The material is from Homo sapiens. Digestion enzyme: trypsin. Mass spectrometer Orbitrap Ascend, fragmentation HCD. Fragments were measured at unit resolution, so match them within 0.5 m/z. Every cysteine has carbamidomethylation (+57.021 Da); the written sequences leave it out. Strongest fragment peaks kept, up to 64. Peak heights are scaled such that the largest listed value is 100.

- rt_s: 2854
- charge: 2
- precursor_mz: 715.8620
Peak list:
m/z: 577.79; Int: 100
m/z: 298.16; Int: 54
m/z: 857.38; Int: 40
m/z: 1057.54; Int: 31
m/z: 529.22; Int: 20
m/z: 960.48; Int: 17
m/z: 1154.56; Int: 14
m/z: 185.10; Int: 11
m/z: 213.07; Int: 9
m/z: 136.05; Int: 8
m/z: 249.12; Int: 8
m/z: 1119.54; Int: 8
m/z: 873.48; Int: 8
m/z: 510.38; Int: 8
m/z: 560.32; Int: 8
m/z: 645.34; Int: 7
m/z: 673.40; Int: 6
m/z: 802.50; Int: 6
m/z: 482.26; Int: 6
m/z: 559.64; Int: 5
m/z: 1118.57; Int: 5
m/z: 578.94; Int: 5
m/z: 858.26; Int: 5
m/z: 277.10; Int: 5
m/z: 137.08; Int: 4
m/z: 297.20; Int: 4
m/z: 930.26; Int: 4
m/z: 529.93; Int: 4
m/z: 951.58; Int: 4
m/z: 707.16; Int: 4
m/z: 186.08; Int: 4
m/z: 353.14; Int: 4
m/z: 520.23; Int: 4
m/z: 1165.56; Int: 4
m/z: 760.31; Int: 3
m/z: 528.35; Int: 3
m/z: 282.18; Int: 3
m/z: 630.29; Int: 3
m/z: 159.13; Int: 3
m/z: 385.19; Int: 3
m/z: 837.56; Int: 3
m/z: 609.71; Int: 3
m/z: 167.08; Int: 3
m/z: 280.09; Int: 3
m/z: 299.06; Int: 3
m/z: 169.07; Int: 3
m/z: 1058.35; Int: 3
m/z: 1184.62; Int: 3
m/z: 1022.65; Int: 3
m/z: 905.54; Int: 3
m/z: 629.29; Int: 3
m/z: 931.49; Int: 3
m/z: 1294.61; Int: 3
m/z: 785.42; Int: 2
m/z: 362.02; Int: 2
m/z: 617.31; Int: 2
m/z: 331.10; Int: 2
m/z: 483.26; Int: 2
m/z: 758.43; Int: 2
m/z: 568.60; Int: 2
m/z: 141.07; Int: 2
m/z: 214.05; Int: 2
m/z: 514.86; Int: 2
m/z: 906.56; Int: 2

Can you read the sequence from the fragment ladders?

The neutral mass calculated from the precursor m/z 715.8620 and charge 2+ is 1429.709 Da.

y ladder as read from the C-terminus, with water plus a proton (19.018) as the base:
y? 185.10: +166.08 = an unresolved gap
y? 298.16: +113.06 = L/I
y? 510.38: +212.22 = possibly D + P, or L/I + V (order not shown)
y? 673.40: +163.02 = Y
y? 802.50: +129.10 = E
y? 873.48: +70.98 = A
y? 960.48: +87.00 = S
y? 1057.54: +97.06 = P
y? 1154.56: +97.02 = P
Spacing between the final y ion and MH+: 276.16 = possibly E + F, or E + M(+15.99), or L/I + Y (order not shown)

Beginning at a proton (1.007), read the b ions from the N-terminus:
b2 277.10: +276.09 = possibly E + F, or E + M(+15.99), or L/I + Y (order not shown)
b? 629.29: +352.19 = an unresolved gap
b? 758.43: +129.14 = E

Sequence with mass gaps: [276.09]PPSAEY[212.22]L[166.08]. L = Leu or Ile.

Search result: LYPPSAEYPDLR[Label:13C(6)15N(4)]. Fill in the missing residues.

The gap of 276.09 is LY, calculated 276.147.
The gap of 212.22 is PD, calculated 212.080.
The gap of 166.08 is R[Label:13C(6)15N(4)], calculated 166.109.
Its calculated mass is 1429.712 Da, and the precursor gives 1429.709.

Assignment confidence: near certain, 99%
Ions assigned:
136.05,Y immonium
167.08,y1-H2O
185.10,y1
249.12,a2
277.10,b2
298.16,y2
510.38,y4
529.22,y9²⁺
577.79,y10²⁺
629.29,b6
673.40,y5
758.43,b7
785.42,y6-NH3
802.50,y6
873.48,y7
960.48,y8
1057.54,y9
1058.35,y9 M+1
1154.56,y10